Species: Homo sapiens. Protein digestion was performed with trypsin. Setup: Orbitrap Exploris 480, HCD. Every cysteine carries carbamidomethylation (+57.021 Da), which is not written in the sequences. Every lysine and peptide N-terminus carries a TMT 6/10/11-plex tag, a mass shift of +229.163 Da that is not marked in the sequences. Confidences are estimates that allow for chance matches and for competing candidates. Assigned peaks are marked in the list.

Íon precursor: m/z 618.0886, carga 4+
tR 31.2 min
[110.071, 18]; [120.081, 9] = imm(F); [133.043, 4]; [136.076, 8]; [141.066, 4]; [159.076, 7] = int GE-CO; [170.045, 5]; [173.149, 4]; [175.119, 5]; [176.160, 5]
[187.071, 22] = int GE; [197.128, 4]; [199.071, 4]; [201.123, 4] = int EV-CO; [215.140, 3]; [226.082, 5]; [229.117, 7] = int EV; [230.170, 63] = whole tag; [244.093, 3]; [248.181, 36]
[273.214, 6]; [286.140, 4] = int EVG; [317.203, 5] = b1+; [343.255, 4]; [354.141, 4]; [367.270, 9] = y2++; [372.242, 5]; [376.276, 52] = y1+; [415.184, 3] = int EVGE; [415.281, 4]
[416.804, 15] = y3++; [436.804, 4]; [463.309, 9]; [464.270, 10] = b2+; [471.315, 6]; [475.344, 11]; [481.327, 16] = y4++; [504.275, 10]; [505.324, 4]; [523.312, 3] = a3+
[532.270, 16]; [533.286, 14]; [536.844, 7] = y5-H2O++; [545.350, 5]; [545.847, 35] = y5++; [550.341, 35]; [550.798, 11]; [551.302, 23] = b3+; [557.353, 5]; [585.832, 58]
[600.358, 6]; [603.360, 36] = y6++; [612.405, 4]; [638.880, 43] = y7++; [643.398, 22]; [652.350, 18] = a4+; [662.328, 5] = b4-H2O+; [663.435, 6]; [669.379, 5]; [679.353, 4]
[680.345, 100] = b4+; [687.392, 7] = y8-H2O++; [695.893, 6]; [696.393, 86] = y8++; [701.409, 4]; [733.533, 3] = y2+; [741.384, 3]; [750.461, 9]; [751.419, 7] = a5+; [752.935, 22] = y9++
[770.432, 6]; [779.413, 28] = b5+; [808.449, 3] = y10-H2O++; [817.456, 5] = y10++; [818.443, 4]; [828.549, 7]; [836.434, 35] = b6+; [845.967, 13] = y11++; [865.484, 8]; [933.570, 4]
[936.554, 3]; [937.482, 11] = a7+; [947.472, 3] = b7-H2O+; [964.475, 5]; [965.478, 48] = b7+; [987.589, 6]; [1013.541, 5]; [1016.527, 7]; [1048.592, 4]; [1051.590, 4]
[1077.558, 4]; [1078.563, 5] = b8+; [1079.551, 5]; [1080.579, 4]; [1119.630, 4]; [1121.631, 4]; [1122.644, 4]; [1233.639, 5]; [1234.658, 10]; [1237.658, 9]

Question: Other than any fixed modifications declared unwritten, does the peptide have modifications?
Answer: No modifications to list.

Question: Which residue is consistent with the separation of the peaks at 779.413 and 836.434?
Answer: A residue mass of 57.021, that of glycine (G), matches the observed gap of 57.021.

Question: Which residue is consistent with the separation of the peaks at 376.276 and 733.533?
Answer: The residue matching the gap of 357.257 is lysine (K) with a TMT 6/10/11-plex tag, residue mass 357.258.

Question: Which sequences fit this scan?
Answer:
  SFSEVGEIDADEEVKK, 99%

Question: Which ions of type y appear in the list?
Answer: y1, y2, y3, y4, y5, y6, y7, y8, y9, y10 and y11.

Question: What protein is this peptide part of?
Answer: Clusterin-like protein 1 (CLUL1, Q15846), residues 36 to 51.